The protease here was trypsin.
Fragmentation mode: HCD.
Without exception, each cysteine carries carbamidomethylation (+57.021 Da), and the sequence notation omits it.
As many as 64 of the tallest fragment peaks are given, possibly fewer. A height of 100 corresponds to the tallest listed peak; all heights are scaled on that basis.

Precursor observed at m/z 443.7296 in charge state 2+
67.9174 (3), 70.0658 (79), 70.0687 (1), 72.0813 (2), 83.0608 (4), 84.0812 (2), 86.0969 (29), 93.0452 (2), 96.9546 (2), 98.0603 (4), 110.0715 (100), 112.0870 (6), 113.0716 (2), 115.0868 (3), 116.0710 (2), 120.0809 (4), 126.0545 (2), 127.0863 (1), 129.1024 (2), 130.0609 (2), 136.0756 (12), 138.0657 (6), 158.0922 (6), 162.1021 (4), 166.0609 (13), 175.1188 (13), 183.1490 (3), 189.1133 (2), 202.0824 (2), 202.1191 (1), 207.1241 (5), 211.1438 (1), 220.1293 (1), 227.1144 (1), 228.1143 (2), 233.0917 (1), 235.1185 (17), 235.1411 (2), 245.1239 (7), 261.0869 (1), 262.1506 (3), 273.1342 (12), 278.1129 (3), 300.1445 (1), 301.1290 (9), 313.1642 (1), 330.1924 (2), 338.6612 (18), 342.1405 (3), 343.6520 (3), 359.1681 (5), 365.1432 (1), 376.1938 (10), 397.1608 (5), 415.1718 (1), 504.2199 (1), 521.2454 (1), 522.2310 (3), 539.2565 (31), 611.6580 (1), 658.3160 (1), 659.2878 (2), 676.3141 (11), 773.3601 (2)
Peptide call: LPHYNSR (very strong)
PTMs: none; Calculated monoisotopic mass: 885.4457 Da; Precursor error: -1.2 ppm; Share of listed intensity explained: 82%; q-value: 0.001; Cleavage: one end was not made by the enzyme; Order not shown by the fragments: L1-P2
Fragment matches: 70.07 -> P immonium, 86.10 -> L/I immonium, 110.07 -> H immonium, 112.09 -> R-NH3 immonium, 136.08 -> Y immonium, 158.09 -> y1-NH3, 175.12 -> y1, 183.15 -> a2, 202.08 -> int. NS, 207.12 -> int. PH-CO, 211.14 -> b2, 235.12 -> int. PH, 245.12 -> y2-NH3, 262.15 -> y2, 273.13 -> int. HY-CO, 278.11 -> int. YN, 301.13 -> int. HY, 330.19 -> b3-H2O, 338.66 -> y5++, 359.17 -> y3-NH3, 365.14 -> int. YNS, 376.19 -> y3, 415.17 -> int. HYN, 521.25 -> y4-H2O, 522.23 -> y4-NH3, 539.26 -> y4, 659.29 -> y5-NH3, 676.31 -> y5